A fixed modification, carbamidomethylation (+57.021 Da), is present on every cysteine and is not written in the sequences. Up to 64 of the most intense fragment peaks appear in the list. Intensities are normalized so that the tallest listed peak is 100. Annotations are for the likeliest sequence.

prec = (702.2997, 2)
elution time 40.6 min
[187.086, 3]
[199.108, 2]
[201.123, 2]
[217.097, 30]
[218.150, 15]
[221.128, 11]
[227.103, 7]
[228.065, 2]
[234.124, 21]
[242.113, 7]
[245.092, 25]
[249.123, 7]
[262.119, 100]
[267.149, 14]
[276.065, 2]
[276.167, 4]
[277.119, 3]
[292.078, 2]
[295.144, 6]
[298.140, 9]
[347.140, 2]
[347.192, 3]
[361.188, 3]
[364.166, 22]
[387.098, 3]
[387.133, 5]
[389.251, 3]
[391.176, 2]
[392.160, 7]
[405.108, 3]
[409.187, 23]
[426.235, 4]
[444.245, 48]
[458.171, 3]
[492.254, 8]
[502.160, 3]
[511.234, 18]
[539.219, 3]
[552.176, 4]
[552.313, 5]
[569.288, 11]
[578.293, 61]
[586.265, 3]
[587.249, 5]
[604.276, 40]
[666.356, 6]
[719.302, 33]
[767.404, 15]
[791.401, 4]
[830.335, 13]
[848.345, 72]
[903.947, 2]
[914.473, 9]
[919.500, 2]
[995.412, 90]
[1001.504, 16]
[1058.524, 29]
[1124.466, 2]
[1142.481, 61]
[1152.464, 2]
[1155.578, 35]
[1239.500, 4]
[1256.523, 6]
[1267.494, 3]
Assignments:
y2	218.15
y3	347.19
y4	444.25
y5	604.28
y6	719.30
y7	848.35
y8	995.41
y9	1142.48
y10	1256.52
b2	262.12
b3	409.19
y2-NH3	201.12
y4-H2O	426.24
y5-H2O	586.27
y5-NH3	587.25
y7-H2O	830.34
y9-H2O	1124.47
b2-NH3	245.09
b3-H2O	391.18
b3-NH3	392.16
a2	234.12
internal PE-CO	199.11
internal PE	227.10
internal FE-CO	249.12
internal FF-CO	267.15
internal DC	276.07
internal FE	277.12
internal FF	295.14
internal PEA	298.14
internal EDC-H2O	387.10
internal CPE	387.13
internal EDC	405.11
internal CPEA	458.17
internal EDCP	502.16
internal FEDC	552.18
Top candidate: FNFFEDCPEAK
Estimated probability: 99%
PTMs: only the fixed ones
Elemental formula: C64H86N14O20S
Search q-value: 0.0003
Protein match: T-complex protein 1 subunit eta (CTHT_0018870, G0S2X8)
Observed mass: 1402.585 Da
Order taken from the database: A10-K11

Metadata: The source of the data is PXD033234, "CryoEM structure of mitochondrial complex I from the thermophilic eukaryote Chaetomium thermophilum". In terms of species, the sample is from Thermochaetoides thermophila. Conditions of this sample: material: purified mitochondrial complex I. enzyme=trypsin. Recorded with HCD fragmentation (instrument: Orbitrap Fusion Lumos).